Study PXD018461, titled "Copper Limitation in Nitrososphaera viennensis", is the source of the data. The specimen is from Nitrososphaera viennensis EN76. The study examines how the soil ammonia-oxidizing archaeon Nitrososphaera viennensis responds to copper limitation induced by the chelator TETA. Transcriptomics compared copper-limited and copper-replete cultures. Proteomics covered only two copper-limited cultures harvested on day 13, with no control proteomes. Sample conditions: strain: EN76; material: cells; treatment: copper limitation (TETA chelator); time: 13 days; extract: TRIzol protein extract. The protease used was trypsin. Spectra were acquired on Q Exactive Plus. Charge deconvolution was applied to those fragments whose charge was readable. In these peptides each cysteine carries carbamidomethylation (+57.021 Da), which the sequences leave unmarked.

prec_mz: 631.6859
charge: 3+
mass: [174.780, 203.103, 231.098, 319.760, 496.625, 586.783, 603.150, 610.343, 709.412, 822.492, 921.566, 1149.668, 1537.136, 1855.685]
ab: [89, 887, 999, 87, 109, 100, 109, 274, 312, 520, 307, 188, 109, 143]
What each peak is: y6 = 610.34 | y7 +V = 709.41 | y8 +I = 822.49 | y9 +V = 921.57 | y11 +DL = 1149.67 | b2 +TE = 231.10 | a2 = 203.10
Best match: TELADTLDLVIVGALHGR [90%]
Elemental formula: C83H141N23O27; Monoisotopic mass: 1892.0367 Da; Mass error: -0.5 ppm; Bond coverage: 6 of 17; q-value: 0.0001; From protein: DNA ligase (lig, A0A060HPC3); Protein positions: 433-450; Measured neutral mass: 1892.036 Da; Order not shown by the fragments: T1-E2, L3-L7, D8-L9, G13-R18